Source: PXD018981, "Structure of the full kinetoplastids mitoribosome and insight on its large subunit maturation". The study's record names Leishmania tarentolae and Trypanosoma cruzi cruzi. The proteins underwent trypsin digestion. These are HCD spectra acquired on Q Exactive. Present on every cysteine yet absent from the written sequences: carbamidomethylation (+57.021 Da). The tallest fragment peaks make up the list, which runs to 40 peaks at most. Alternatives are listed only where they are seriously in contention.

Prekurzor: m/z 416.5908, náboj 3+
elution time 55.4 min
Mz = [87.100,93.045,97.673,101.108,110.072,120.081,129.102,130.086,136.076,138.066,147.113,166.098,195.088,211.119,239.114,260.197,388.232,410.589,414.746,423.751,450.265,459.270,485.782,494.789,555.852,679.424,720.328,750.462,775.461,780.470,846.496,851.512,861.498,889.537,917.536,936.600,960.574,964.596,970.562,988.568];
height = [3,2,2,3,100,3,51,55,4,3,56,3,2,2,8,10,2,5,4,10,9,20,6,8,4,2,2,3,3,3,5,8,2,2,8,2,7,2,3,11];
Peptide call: HTLRPAVAAALK
Est. probability: 99%
Next best: none
PTMs: none | Formula: C56H98N18O14 | Calculated monoisotopic mass: 1246.7510 Da | Error: -0.3 ppm | Explained intensity: 89% | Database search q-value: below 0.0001 | From protein: Uncharacterized protein (LtaPh_1708400, A0A640KF08) | Taxon: Leishmania tarentolae | Measured neutral mass: 1246.751 Da
Ions assigned: imm K (101.108) | imm H (110.072) | y1-H2O (129.102) | y1-NH3 (130.086) | y1 (147.113) | a2 (211.119) | b2 (239.114) | y2 (260.197) | b7++ (388.232) | prec-H2O+++ (410.589) | b8-H2O++ (414.746) | b8++ (423.751) | b9-H2O++ (450.265) | b9++ (459.270) | b10-H2O++ (485.782) | b10++ (494.789) | y11++ (555.852) | b7 (775.461) | b8 (846.496) | a9 (889.537) | b9 (917.536) | a10 (960.574) | b10-H2O (970.562) | b10 (988.568)